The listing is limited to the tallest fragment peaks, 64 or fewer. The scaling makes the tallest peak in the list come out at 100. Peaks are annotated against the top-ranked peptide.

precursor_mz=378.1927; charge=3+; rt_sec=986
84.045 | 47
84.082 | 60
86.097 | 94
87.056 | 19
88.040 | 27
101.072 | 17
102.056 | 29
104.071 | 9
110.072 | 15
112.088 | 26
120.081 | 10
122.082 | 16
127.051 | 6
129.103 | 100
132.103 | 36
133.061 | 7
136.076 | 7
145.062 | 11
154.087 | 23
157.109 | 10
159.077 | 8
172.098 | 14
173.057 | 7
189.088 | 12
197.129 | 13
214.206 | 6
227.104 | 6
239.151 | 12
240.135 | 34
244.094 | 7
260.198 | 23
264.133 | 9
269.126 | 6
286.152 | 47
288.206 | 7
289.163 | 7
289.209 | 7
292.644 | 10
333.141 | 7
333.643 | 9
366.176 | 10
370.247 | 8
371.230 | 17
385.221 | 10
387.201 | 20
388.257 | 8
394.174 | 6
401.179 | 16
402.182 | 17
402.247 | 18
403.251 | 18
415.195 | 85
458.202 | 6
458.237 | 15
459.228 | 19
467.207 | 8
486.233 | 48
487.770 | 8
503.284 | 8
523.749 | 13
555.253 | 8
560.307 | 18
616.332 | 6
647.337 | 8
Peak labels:
132.10,y1+
260.20,y2+
388.26,y3+
503.28,y4+
560.31,y5+
647.34,y6+
286.15,b2+
415.20,b3+
486.23,b4+
370.25,y3-H2O+
371.23,y3-NH3+
269.13,b2-NH3+
555.25,b5-H2O+
387.20,a3+
458.24,a4+
84.05,immonium E-H2O
84.08,immonium K-NH3
86.10,immonium L/I
88.04,immonium D
101.07,immonium Q
102.06,immonium E
112.09,immonium R-NH3
Plausible peptides: {"REEASGDQKL": "99%"}
Modifications: none | Precursor error: +3.8 ppm | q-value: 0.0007 | Species: Homo sapiens | Neutral mass: 1131.556 Da | Residues whose order the peaks leave open: R1-E2

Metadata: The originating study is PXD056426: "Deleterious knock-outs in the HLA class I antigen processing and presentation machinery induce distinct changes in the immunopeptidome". Sample origin: Homo sapiens. Conditions of this sample: strain: HAP1; material: cultured cells; extract: HLA class I immunopeptides (W6/32 immunoprecipitation). No protease was used to prepare these peptides. Peptides were fragmented with HCD and the spectra were recorded on Q Exactive HF.